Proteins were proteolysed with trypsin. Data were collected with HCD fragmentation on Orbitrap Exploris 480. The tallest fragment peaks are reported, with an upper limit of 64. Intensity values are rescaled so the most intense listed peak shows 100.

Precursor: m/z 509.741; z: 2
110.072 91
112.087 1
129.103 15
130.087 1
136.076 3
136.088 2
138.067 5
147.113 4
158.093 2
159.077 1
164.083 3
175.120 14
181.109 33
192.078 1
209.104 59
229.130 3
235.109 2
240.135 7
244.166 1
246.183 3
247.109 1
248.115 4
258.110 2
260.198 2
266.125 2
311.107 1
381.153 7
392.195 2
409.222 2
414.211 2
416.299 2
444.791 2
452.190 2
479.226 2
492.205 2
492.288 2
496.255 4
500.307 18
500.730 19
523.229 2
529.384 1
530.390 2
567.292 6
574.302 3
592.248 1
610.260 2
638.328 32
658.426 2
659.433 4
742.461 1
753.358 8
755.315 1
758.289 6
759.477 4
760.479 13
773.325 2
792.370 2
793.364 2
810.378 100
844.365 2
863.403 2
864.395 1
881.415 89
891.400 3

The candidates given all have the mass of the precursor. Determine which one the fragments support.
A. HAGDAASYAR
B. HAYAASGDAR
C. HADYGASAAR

A (HAGDAASYAR). Matches (b and y ions) = 16 for A, 6 for B and 6 for C.

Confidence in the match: confident, 99%
Identified fragments: 175.120 -> y1, 409.222 -> y3, 496.255 -> y4, 567.292 -> y5, 638.328 -> y6, 753.358 -> y7, 810.378 -> y8, 881.415 -> y9, 209.104 -> b2, 266.125 -> b3, 381.153 -> b4, 452.190 -> b5, 523.229 -> b6, 610.260 -> b7, 773.325 -> b8, 844.365 -> b9, 158.093 -> y1-NH3, 229.130 -> y2-NH3, 392.195 -> y3-NH3, 479.226 -> y4-NH3, 792.370 -> y8-H2O, 863.403 -> y9-H2O, 864.395 -> y9-NH3, 248.115 -> b3-H2O, 592.248 -> b7-H2O, 755.315 -> b8-H2O, 181.109 -> a2, 500.730 -> precursor-H2O++, 159.077 -> internal AS, 235.109 -> internal YA, 258.110 -> internal DAA, 110.072 -> immonium H, 112.087 -> immonium R-NH3, 136.076 -> immonium Y